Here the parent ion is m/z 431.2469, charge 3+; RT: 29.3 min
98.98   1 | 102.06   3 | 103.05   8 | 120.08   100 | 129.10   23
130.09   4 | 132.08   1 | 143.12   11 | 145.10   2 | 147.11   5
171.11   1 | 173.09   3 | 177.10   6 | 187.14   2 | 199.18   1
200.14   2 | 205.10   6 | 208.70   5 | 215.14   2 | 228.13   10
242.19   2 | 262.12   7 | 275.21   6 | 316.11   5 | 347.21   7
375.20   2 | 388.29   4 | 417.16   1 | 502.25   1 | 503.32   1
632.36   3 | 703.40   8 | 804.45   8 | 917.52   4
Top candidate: FGGILTAEDLKK - high, 99%
Calculated mass: 1290.7184 Da
Mass error: +0.4 ppm
Explained intensity: 92%
Bond coverage: 10 of 11
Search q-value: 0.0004
Annotation:
ion	m/z
y1+	147.11
y2+	275.21
y3+	388.29
y4+	503.32
y5+	632.36
y6+	703.40
y7+	804.45
y8+	917.52
b2+	205.10
b3+	262.12
b4+	375.20
y1-H2O+	129.10
y1-NH3+	130.09
a2+	177.10
a4+	347.21
int GI-CO	143.12
int TA-CO	145.10
int GI	171.11
int TA	173.09
int LT-CO	187.14
int LT	215.14
int GGI	228.13
int LK	242.19
int AED	316.11
int TAED	417.16
Imm-E	102.06
Imm-F	120.08

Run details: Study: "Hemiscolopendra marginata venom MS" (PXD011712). The sample is from Hemiscolopendra marginata. Recorded for this sample: material: whole venom; treatment: spiked with E. coli protein standards. Protein cleavage by trypsin. Instrument = Q Exactive.